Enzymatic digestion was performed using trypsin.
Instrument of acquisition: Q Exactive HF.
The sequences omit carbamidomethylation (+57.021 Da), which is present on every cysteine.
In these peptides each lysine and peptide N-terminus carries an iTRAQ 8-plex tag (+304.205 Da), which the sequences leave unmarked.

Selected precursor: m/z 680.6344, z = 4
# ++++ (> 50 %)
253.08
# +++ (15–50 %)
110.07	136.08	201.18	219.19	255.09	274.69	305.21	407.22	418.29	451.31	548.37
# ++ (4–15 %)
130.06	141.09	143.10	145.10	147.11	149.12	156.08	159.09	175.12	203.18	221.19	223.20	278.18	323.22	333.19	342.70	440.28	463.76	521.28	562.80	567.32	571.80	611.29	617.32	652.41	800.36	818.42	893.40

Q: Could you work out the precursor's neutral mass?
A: Using (m/z − 1.00728) × 4, the mass is 2718.508 Da.

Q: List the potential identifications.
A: LHEELDTVLGDHQGPLLPK
Conf.: 0.99
Alternative assignments: none found

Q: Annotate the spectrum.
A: 110.07 [immonium H], 274.69 [y2++], 278.18 [b2++], 342.70 [b3++], 407.22 [b4++], 418.29 [b1], 451.31 [y1], 463.76 [b5++], 521.28 [b6++], 548.37 [y2], 562.80 [b7-H2O++], 571.80 [b7++]

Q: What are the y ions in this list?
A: y1 and y2.

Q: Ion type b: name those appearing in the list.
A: b1, b2, b3, b4, b5, b6 and b7.